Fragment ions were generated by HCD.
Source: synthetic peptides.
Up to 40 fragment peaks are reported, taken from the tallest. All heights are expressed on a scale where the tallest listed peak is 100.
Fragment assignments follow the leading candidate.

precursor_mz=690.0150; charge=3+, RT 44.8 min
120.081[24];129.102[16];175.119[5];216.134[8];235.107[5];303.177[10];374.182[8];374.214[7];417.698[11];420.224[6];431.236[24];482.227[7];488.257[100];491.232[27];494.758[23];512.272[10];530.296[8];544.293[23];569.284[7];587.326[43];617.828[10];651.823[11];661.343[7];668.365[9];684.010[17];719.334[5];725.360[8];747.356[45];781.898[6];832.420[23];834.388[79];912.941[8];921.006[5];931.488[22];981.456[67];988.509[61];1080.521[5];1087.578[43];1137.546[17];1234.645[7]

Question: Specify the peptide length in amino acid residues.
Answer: It has 21 residues.

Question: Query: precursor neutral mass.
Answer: Subtract 1.00728 from the m/z and multiply the result by 3: 2067.023 Da.

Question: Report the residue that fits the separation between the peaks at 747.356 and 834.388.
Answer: A residue mass of 87.032, that of serine (S), matches the observed gap of 87.032.

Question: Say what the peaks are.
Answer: 120.081 (Imm-F); 175.119 (y1+); 216.134 (int. SK); 235.107 (int. FS); 303.177 (y3+); 374.182 (y8++); 374.214 (y4+); 417.698 (y9++); 420.224 (b4+); 431.236 (y5+); 482.227 (y10-H2O++); 488.257 (y6+); 491.232 (y10++); 494.758 (b10++); 512.272 (int. PSDLV); 544.293 (b11++); 587.326 (y7+); 617.828 (b12++); 661.343 (b13++); 684.010 (prec-H2O+++); 719.334 (b7+); 747.356 (y8+); 832.420 (b8+); 834.388 (y9+); 931.488 (b9+); 981.456 (y10+); 988.509 (b10+); 1080.521 (y11+); 1087.578 (b11+); 1137.546 (y12+); 1234.645 (b12+)

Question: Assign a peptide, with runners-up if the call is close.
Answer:
1. GFSKPSDLVGVFSC(+57.02)VGGAGAR: 99%

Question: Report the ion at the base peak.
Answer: m/z 488.257 is labelled y6+, which refers to the last 6 residues (GGAGAR), charge 1+.

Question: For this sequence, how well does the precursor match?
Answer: Error +1.2 ppm vs. calculated m/z 690.0142.